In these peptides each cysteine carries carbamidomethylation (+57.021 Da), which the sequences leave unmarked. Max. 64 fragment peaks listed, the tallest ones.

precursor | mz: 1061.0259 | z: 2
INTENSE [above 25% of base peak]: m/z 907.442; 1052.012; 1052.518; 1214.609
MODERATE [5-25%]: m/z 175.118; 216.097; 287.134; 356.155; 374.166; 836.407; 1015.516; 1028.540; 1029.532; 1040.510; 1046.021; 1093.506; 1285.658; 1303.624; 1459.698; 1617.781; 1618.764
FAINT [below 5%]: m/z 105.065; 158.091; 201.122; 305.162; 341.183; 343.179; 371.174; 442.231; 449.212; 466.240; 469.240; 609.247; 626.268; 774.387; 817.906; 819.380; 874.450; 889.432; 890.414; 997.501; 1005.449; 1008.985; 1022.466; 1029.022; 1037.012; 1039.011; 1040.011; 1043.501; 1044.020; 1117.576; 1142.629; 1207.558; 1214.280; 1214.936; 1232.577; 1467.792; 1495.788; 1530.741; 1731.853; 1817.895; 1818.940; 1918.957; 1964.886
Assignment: SQASLSAGVARADAPLCSGFR (0.99)
PTMs: only the fixed ones | Formula: C88H145N29O30S | Monoisotopic mass: 2120.0433 Da | Bonds covered: 12 of 20 | Neutral mass: 2120.037 Da | Order not fixed by the main ion series: S1-Q2, A7-R11, P15-L16, S18-F20
Identified fragments:
175.118 y1 +R
466.240 y4 +SGF
626.268 y5 +C
836.407 y7 +PL
907.442 y8 +A
1022.466 y9 +D
1093.506 y10 +A
774.387 y15^2+
817.906 y16^2+ +S
874.450 y17^2+ +L
216.097 b2 +SQ
287.134 b3 +A
374.166 b4 +S
1028.540 b11
1214.609 b13 +AD
1285.658 b14 +A
1495.788 b16 +PL
158.091 y1-17
305.162 y2-17
449.212 y4-17
609.247 y5-17
819.380 y7-17
889.432 y8-18
890.414 y8-17
1005.449 y9-17
1232.577 y11-17
1303.624 y12-17
1459.698 y14-17
1530.741 y15-17
1617.781 y16-17
1817.895 y18-17
356.155 b4-18
469.240 b5-18
1467.792 a16
1052.012 precursor-18^2+
1052.518 precursor-17^2+
201.122 int SL
371.174 int PLC

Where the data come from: Recorded for this sample: run type: standard. For these spectra the fragmentation method was HCD. The peptides are synthetic standards.